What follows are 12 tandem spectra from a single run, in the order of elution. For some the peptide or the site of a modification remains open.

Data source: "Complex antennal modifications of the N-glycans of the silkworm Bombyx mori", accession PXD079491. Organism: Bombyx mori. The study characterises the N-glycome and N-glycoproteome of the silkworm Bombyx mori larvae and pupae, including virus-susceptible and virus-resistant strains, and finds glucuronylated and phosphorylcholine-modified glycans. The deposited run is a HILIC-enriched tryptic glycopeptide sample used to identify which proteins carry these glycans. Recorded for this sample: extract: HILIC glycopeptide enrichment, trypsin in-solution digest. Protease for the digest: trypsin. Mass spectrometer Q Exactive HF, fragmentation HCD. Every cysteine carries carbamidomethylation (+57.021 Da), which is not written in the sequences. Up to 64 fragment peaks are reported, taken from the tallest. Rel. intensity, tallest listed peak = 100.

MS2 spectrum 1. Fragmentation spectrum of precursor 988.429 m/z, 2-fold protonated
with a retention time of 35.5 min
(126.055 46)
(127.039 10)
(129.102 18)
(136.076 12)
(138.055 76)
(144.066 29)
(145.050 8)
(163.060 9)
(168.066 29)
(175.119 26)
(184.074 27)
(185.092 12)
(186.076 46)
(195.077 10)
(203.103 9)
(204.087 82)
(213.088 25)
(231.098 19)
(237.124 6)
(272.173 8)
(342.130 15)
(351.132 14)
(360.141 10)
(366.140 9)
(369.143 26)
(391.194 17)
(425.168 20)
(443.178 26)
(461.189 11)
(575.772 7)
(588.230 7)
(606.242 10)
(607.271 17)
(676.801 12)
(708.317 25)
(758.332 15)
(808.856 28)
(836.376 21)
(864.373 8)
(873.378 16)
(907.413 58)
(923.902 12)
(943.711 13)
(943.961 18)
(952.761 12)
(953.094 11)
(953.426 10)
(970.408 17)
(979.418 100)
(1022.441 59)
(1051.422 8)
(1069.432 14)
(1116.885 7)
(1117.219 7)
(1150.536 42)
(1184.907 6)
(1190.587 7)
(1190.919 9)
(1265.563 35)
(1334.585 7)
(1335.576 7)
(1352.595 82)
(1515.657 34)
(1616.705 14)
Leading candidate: ETETYSDKDAQTSESER (confident)
Formula: C78H122N22O38
Bonds covered: 14 of 16
Protein's organism: Bombyx mori
Annotation: 979.418 [precursor-H2O++], 1352.595 [y12], 1022.441 [y9], 907.413 [y8], 1150.536 [y10], 1265.563 [y11], 1515.657 [y13], 808.856 [y14++], 175.119 [y1], 443.178 [b4-H2O], 708.317 [y6], 213.088 [b2-H2O], 836.376 [y7], 231.098 [b2], 391.194 [y3], 607.271 [y5], 873.378 [y15++], 758.332 [y13++], 342.130 [b3-H2O], 1069.432 [b9], 1616.705 [y14], 136.076 [imm Y], 923.902 [y16++], 676.801 [y12++], 461.189 [b4], 360.141 [b3], 606.242 [b5-H2O], 203.103 [a2], 1051.422 [b9-H2O], 864.373 [y15-H2O++], 575.772 [y10++], 1335.576 [y12-NH3], 1334.585 [y12-H2O]

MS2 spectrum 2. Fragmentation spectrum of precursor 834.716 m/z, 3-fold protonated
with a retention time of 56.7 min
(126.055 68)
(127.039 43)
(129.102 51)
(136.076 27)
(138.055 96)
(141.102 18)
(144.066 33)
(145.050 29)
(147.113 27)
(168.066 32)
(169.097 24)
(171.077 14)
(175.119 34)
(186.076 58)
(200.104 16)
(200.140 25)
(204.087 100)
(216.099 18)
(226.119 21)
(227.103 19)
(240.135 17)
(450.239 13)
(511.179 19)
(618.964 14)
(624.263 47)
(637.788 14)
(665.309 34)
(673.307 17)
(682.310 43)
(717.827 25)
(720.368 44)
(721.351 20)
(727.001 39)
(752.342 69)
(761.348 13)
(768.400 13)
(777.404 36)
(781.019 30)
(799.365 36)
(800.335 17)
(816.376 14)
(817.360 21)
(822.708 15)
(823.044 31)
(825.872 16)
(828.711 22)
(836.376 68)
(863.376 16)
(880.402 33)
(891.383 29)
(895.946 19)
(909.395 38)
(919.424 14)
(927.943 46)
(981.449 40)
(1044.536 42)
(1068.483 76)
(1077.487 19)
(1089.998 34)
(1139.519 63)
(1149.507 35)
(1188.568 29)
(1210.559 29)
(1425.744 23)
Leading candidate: EDEHLPSTPASQAASTQSGSSATDK (confident)
Formula: C100H160N30O45
Bonds covered: 12 of 24
Annotation: 1068.483 [y11], 752.342 [y8], 1139.519 [y12], 129.102 [y1-H2O], 624.263 [b5], 682.310 [b13++], 981.449 [y10], 909.395 [b8], 665.309 [y7], 880.402 [y9], 1210.559 [y13], 891.383 [b8-H2O], 147.113 [y1], 717.827 [b14++], 828.711 [precursor-H2O+++], 1077.487 [b10], 511.179 [b4], 673.307 [b13-H2O++], 863.376 [y9-NH3], 637.788 [b12-H2O++], 761.348 [b15++]

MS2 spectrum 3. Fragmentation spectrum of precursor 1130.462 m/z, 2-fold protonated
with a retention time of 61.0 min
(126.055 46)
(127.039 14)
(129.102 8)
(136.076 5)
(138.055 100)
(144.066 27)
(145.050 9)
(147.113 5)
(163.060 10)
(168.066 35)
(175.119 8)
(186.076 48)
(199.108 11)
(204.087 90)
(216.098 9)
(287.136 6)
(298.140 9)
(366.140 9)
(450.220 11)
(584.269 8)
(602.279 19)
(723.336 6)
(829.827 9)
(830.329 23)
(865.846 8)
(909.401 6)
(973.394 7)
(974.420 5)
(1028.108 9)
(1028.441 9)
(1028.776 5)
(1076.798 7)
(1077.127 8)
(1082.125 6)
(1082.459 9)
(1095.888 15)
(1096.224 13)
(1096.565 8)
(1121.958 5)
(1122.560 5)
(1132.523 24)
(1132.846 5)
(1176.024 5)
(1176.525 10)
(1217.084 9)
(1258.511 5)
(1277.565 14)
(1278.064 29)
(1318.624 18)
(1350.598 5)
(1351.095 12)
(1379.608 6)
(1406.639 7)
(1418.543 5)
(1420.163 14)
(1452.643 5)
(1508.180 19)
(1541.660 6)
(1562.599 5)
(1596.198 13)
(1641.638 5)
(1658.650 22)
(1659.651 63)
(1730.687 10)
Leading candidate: DSISQAPGSCSCTGECISTDK (probable)
Formula: C86H142N26O39S3
Bonds covered: 5 of 20
Protein's organism: Bombyx mori
Annotation: 1658.650 [y15], 602.279 [b6], 450.220 [y4], 298.140 [b3-H2O], 829.827 [y15++], 129.102 [y1-H2O], 584.269 [b6-H2O], 723.336 [y6], 909.401 [y8], 147.113 [y1], 1121.958 [precursor-NH3++]

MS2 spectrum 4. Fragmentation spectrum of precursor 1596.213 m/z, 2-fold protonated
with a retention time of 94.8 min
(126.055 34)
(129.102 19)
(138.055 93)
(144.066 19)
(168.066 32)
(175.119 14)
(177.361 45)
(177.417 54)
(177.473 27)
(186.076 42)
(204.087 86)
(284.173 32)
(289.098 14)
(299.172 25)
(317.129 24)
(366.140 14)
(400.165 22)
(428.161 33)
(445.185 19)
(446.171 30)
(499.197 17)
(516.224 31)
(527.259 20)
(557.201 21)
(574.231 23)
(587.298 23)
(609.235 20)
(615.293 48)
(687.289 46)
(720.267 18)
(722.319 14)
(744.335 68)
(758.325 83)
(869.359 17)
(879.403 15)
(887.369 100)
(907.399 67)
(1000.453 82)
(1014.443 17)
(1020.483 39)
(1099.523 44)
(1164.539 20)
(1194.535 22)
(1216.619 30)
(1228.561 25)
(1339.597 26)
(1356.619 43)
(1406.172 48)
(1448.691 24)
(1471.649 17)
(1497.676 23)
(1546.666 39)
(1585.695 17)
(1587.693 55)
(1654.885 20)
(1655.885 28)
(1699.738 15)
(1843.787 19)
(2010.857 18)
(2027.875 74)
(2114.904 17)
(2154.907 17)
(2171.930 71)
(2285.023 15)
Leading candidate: AVQCGVEYIGSPSGSNNDQEVIEACNEHK (confident)
Formula: C130H203N39O51S2
Bonds covered: 21 of 28
Protein's organism: Bombyx mori
Annotation: 887.369 [y7], 758.325 [y6], 1000.453 [y8], 2027.875 [y18], 2171.930 [y20], 744.335 [b7], 907.399 [b8], 1587.693 [precursor-NH3++], 615.293 [b6], 687.289 [y5], 1099.523 [y9], 1356.619 [y11], 1020.483 [b9], 284.173 [y2], 516.224 [b5], 446.171 [int CGVE], 1339.597 [y11-NH3], 1228.561 [y10], 299.172 [b3], 317.129 [int CGV], 587.298 [a6], 1164.539 [b11], 527.259 [y4], 445.185 [int VQCG], 1843.787 [y16], 129.102 [y1-H2O], 2010.857 [y18-NH3], 1014.443 [y18++], 1471.649 [y12], 499.197 [b5-NH3], 2154.907 [y20-NH3], 1585.695 [y13], 2114.904 [y19], 869.359 [y7-H2O], 1699.738 [y14], 2285.023 [y21], 879.403 [a8], 289.098 [int QC]

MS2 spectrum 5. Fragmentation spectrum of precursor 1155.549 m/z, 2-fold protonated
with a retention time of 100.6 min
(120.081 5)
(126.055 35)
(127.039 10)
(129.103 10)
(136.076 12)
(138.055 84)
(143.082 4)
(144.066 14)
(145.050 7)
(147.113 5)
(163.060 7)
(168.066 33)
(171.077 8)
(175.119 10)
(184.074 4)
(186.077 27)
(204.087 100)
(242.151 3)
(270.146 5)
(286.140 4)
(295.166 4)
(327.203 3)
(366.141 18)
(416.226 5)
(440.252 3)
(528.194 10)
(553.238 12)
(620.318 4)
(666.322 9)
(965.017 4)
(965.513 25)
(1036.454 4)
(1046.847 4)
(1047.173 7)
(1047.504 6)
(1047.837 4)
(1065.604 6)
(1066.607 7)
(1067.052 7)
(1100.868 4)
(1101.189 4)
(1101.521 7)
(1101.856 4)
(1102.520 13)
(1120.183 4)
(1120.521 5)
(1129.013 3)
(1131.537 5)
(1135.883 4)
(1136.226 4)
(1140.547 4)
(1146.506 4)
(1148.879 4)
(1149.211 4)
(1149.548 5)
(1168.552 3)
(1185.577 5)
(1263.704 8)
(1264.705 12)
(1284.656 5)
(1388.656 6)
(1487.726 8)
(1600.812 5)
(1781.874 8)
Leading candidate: VDAITNTTDETLTESNEVSDR (possible)
Annotation: 175.119 [y1], 1149.548 [y10], 1131.537 [y10-H2O], 286.140 [b3], 1146.506 [precursor-H2O++], 1036.454 [y9]

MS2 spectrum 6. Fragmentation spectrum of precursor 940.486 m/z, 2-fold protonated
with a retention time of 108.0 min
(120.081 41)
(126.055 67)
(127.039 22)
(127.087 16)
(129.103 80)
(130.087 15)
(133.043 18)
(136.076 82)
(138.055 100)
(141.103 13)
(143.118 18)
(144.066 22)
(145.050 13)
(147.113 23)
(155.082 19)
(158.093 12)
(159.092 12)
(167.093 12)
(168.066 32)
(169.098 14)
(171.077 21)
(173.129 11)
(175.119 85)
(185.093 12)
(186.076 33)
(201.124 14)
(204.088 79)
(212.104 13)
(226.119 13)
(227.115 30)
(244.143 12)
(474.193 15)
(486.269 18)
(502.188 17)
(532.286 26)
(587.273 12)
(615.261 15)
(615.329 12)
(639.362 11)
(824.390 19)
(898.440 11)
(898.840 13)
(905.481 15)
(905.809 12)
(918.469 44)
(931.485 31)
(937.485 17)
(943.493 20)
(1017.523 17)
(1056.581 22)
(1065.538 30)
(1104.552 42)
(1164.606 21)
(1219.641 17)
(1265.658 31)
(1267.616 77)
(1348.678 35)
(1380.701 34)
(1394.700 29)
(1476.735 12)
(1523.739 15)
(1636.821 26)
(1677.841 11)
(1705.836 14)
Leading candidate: SRLEETVQLYEQTQR (confident)
Formula: C79H130N24O29
Bonds covered: 12 of 14
Protein's organism: Bombyx mori
Annotation: 175.119 [y1], 136.076 [imm Y], 1348.678 [b11], 931.485 [precursor-H2O++], 1265.658 [y10], 1065.538 [y8], 227.115 [b2-NH3], 1394.700 [y11], 532.286 [y4], 1636.821 [y13], 1056.581 [b9], 1164.606 [y9], 943.493 [b8], 824.390 [y6], 486.269 [b4], 1219.641 [b10], 937.485 [y7], 1523.739 [y12], 1705.836 [b14], 244.143 [b2], 1476.735 [b12], 158.093 [y1-NH3]

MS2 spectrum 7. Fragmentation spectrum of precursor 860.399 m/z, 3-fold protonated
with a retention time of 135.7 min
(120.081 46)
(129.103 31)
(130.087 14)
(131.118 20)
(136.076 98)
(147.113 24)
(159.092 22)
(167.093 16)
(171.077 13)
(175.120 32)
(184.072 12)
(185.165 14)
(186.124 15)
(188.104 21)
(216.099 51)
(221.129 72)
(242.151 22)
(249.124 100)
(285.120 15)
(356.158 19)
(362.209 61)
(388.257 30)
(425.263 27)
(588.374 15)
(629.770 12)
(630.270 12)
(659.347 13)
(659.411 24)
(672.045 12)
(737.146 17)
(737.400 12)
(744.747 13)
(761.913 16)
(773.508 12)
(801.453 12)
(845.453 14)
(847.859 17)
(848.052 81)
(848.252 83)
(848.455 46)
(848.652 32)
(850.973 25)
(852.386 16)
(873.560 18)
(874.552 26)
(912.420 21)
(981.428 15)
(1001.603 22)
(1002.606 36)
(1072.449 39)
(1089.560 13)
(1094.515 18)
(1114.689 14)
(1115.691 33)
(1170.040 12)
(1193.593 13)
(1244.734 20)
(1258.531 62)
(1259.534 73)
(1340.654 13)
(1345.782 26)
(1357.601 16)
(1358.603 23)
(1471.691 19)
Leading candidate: NVNQTDSSNFYGYDTTIQNELR (possible)
Annotation: 136.076 [imm Y], 120.081 [imm F], 175.120 [y1], 186.124 [a2], 659.347 [y5], 1089.560 [y9]
Further peaks fit a co-eluting peptide: NTSATELQTIATVGALK [z=2] - 147.113 [y1], 216.099 [b2], 388.257 [y4], 588.374 [y6], 659.411 [y7], 1001.603 [y10], 1114.689 [y11]

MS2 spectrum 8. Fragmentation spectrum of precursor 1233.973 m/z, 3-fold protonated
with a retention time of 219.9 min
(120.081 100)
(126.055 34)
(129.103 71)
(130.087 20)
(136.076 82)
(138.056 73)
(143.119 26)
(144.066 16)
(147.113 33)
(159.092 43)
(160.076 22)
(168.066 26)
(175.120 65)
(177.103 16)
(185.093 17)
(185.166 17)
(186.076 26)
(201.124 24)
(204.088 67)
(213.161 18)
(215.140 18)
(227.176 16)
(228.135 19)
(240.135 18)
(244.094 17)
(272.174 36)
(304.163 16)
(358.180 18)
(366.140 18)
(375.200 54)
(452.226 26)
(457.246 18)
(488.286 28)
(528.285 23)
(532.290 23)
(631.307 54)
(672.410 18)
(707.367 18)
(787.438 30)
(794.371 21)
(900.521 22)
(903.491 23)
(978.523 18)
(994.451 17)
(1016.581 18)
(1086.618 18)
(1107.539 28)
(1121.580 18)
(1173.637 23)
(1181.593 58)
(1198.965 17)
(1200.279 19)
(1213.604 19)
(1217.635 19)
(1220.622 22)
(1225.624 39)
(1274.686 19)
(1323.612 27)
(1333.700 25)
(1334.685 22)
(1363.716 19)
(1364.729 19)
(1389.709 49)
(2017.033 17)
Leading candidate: TTVEYLITLLETTSFQENNIDTSWLDALIAER (probable)
Formula: C165H259N39O57
Bonds covered: 12 of 31
Annotation: 120.081 [imm F], 136.076 [imm Y], 175.120 [y1], 375.200 [y3], 1389.709 [y12], 159.092 [imm W], 787.438 [y7], 488.286 [y4], 1173.637 [y10], 903.491 [b8-H2O], 900.521 [y8], 1200.279 [y31+++], 1274.686 [y11], 707.367 [b6], 358.180 [y3-NH3], 672.410 [y6], 1016.581 [b9-H2O], 185.093 [b2-H2O], 304.163 [y2]

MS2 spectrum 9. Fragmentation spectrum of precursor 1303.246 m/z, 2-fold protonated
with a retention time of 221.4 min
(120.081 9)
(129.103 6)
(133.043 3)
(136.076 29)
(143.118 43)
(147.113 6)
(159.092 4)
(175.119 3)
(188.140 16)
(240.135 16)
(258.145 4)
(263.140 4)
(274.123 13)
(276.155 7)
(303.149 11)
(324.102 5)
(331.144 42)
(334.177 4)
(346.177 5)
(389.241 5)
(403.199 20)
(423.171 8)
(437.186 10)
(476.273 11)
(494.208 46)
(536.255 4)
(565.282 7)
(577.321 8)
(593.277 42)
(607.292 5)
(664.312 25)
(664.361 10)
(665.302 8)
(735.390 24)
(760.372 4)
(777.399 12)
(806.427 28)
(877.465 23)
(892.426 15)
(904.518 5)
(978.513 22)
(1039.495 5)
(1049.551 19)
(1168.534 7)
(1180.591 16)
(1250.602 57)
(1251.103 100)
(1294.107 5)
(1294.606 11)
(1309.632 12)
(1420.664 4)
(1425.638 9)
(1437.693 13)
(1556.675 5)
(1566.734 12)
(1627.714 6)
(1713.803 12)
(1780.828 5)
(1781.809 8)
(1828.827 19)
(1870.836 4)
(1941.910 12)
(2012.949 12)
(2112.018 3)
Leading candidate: YAEPFAVGLVTVLIDIPYDIVAVK (possible)
Annotation: 136.076 [imm Y], 120.081 [imm F], 147.113 [y1], 129.103 [y1-H2O], 904.518 [y8], 760.372 [b7-H2O]
Further peaks fit a co-eluting peptide: LCYVALDFEQEMQTAAASTSLEK [z=2] - 274.123 [b2], 276.155 [y2], 389.241 [y3], 437.186 [b3], 476.273 [y4], 536.255 [b4], 577.321 [y5], 607.292 [b5], 735.390 [y7], 806.427 [y8], 877.465 [y9], 978.513 [y10], 1627.714 [b13], 1870.836 [b16]

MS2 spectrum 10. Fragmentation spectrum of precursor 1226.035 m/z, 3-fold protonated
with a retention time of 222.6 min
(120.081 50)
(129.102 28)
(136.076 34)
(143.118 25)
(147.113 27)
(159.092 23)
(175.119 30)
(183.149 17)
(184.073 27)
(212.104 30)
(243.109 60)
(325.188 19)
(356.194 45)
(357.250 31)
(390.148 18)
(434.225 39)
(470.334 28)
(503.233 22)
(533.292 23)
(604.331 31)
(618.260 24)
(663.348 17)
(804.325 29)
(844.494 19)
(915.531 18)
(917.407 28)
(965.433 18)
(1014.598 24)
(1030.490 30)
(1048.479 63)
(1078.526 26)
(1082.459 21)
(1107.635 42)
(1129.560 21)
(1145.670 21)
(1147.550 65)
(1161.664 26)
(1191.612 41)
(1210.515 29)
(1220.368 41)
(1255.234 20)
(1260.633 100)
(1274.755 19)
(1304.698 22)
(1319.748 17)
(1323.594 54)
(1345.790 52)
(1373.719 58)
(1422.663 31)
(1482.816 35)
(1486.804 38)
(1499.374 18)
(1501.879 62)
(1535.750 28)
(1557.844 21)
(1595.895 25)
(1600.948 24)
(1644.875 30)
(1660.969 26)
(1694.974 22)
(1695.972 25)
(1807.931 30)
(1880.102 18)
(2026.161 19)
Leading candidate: QNLPNLM[+15.9949]NLLATVLVFAIVIYFQGFRVDLPIK (probable)
Formula: C175H279N41O43S
Bonds covered: 11 of 31
Protein's organism: Bombyx mori
Annotation: 243.109 [b2], 120.081 [imm F], 356.194 [b3], 1107.635 [y29+++], 1220.368 [precursor-NH3+++], 1482.816 [y12], 136.076 [imm Y], 357.250 [y3], 129.102 [y1-H2O], 470.334 [y4], 147.113 [y1], 1595.895 [y13], 1695.972 [y14 iso1], 1694.974 [y14], 1255.234 [y22++], 2026.161 [y17], 325.188 [int NLP], 663.348 [b6-NH3], 1319.748 [y11]

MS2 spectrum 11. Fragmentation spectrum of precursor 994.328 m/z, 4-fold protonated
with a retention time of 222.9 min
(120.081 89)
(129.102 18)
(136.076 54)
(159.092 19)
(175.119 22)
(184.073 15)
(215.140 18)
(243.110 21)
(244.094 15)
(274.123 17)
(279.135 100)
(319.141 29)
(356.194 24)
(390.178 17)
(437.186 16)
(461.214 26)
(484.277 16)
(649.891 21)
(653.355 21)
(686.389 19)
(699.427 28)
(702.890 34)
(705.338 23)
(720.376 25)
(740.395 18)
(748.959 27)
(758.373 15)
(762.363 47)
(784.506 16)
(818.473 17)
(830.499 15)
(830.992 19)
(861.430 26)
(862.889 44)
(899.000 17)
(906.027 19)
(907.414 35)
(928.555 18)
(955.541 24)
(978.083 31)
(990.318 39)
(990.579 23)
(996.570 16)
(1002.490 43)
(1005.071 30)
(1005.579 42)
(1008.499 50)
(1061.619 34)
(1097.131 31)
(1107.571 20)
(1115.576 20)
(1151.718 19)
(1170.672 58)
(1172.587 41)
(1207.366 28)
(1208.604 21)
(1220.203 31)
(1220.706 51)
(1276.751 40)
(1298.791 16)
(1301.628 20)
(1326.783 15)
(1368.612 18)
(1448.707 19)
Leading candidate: QNLPNLMNLLATVLVFAIVIYFQGFRVDLPIKSAR (probable)
Formula: C187H301N47O46S
Bonds covered: 12 of 34
Protein's organism: Bombyx mori
Annotation: 120.081 [imm F], 1170.672 [y20++], 136.076 [imm Y], 1220.706 [y21++ iso1], 1005.579 [y17++ iso1], 1276.751 [y22++], 1061.619 [y18++], 1220.203 [y21++], 1097.131 [y19++], 1005.071 [y17++], 356.194 [b3], 955.541 [y16++], 175.119 [y1], 243.110 [b2], 899.000 [y15++], 996.570 [y17-NH3++], 784.506 [y7]

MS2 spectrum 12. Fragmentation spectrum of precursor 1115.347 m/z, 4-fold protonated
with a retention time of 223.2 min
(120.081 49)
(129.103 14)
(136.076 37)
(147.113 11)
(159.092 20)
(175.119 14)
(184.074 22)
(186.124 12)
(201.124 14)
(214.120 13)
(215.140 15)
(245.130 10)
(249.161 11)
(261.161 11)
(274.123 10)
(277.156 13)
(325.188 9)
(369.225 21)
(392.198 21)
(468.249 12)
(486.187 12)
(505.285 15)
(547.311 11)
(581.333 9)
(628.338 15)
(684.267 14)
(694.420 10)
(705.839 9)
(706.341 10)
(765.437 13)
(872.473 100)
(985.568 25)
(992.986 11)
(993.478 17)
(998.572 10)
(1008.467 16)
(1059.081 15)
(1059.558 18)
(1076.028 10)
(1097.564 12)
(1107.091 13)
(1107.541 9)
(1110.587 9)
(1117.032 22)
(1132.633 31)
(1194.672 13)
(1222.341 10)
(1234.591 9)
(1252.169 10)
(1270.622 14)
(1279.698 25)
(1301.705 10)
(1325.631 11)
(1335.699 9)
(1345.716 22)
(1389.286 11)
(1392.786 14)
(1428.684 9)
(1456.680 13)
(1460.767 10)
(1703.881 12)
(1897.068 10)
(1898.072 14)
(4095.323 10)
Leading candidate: IYEPDYNLYVSALCSTLFISIVPFFILFFIPIDGTIEK (probable)
Formula: C218H321N41O57S
Bonds covered: 13 of 37
Protein's organism: Bombyx mori
Annotation: 872.473 [y8], 120.081 [imm F], 136.076 [imm Y], 1132.633 [y10], 1279.698 [y11], 985.568 [y9], 392.198 [int PFF], 1008.467 [b8], 505.285 [int PFFI], 1270.622 [b10], 1392.786 [y12], 129.103 [y1-H2O], 1898.072 [y16 iso1], 277.156 [b2], 765.437 [int PFFILF], 547.311 [y5], 147.113 [y1], 249.161 [a2], 1897.068 [y16], 998.572 [y17++], 1428.684 [b12]